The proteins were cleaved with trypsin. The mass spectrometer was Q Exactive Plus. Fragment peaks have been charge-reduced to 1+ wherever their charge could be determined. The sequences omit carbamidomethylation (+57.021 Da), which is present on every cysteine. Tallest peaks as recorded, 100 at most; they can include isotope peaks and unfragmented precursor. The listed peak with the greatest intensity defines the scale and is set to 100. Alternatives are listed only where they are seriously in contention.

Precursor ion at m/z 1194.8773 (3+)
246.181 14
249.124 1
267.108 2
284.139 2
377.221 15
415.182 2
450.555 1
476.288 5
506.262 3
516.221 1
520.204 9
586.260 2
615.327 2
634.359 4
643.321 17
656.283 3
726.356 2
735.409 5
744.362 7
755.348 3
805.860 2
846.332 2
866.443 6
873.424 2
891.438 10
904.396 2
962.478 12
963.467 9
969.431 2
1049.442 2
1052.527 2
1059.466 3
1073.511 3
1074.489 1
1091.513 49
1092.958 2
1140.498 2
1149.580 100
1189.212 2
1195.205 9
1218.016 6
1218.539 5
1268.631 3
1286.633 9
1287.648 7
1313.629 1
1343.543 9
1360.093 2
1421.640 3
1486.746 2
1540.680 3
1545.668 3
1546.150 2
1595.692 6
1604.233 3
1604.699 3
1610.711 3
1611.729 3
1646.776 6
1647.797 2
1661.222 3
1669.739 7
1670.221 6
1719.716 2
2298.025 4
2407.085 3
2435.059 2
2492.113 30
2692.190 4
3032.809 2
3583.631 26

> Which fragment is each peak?
246.18 [y2 +VK], 476.29 [y4 +VM], 634.36 [y6 +GT], 735.41 [y7 +T], 866.44 [y8 +M], 1052.53 [y9 +W], 1149.58 [y10 +P], 1286.63 [y11 +H], 1486.75 [y13 +SL], 1646.78 [y14 +C], 2492.11 [y21], 2692.19 [y23 +AE], 377.22 [b3 +KTF], 506.26 [b4 +E], 643.32 [b5 +H], 744.36 [b6 +T], 891.44 [b7 +F], 962.48 [b8 +A], 1091.51 [b9 +E], 1610.71 [b14], 805.86 [b14++], 1268.63 [y11-H2O], 726.36 [b6-H2O], 873.42 [b7-H2O], 1073.51 [b9-H2O], 1074.49 [b9-NH3], 1140.50 [b19-NH3++], 1545.67 [b26-NH3++], 615.33 [a5], 1189.21 [precursor-NH3+++], 249.12 [int TF], 267.11 [int EH], 284.14 [int PW], 415.18 [int PWM], 520.20 [int PGSYD]

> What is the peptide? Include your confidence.
  KTFEHTFAEPGSYDYYCSLHPWMTGTVMVK: near certain

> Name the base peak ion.
m/z 1149.580 is due to y10, that is, the last 10 residues (PWMTGTVMVK), charge 1+.